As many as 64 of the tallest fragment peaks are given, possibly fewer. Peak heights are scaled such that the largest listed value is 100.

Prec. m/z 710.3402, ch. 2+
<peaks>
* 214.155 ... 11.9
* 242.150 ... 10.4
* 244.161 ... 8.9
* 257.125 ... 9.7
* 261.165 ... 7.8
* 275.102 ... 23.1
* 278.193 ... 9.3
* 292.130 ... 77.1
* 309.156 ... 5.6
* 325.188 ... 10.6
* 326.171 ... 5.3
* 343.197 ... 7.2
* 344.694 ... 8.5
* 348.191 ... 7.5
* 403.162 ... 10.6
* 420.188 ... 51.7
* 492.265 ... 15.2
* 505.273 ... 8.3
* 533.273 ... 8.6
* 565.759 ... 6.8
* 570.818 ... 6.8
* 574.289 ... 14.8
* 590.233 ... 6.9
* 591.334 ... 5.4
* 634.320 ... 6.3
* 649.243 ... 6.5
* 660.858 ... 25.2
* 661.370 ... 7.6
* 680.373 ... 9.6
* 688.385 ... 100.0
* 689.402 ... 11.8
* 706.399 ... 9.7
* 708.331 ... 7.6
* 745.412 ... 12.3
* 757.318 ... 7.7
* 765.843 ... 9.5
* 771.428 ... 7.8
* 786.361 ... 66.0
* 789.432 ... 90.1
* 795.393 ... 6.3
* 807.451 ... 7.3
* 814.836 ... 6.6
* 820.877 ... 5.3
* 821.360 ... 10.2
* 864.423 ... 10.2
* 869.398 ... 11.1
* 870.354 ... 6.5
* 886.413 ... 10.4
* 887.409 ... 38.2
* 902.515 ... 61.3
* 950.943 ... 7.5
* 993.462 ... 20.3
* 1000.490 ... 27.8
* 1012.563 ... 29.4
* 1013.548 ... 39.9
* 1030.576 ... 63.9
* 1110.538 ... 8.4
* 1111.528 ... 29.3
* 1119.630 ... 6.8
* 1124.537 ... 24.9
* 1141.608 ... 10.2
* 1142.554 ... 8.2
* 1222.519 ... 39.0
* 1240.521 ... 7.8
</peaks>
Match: YQQITPVNQS(+79.97)R(+6.02)
Assignment confidence: high, 99%
PTMs: phosphorylation on S10 and a heavy SILAC label on R11 | Formula: C51[13C]6H93N18O22P | Theoretical neutral mass: 1418.6651 Da | Share of listed intensity explained: 66% | Cleavages seen: 4 of 10 | Protein: Mitogen-activated protein kinase kinase kinase 20 (MAP3K20, Q9NYL2) | Residues: 624-634 | Taxon: Homo sapiens | Neutral mass: 1418.666 Da | Order not shown by the fragments: Y1-Q2, P6-R11
Assigned peaks:
* 786.361 = y6
* 887.409 = y7
* 1000.490 = y8
* 292.130 = b2
* 420.188 = b3
* 533.273 = b4
* 634.320 = b5
* 492.265 = y4-H3PO4
* 591.334 = y5-H3PO4
* 688.385 = y6-H3PO4
* 344.694 = y6-H3PO4^2
* 789.432 = y7-H3PO4
* 869.398 = y7-H2O
* 902.515 = y8-H3PO4
* 1030.576 = y9-H3PO4
* 1110.538 = y9-H2O
* 1111.528 = y9-NH3
* 275.102 = b2-NH3
* 403.162 = b3-NH3
* 1222.519 = b10-NH3
* 505.273 = a4
* 214.155 = int. QI-CO
* 242.150 = int. QI
* 257.125 = int. QQ
* 325.188 = int. QIT-H2O
* 343.197 = int. QIT

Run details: The specimen is from Homo sapiens. Proteolytic enzyme: trypsin. Data acquired on Q Exactive HF-X. Fragments with a clear isotope pattern were recalculated as singly charged ions.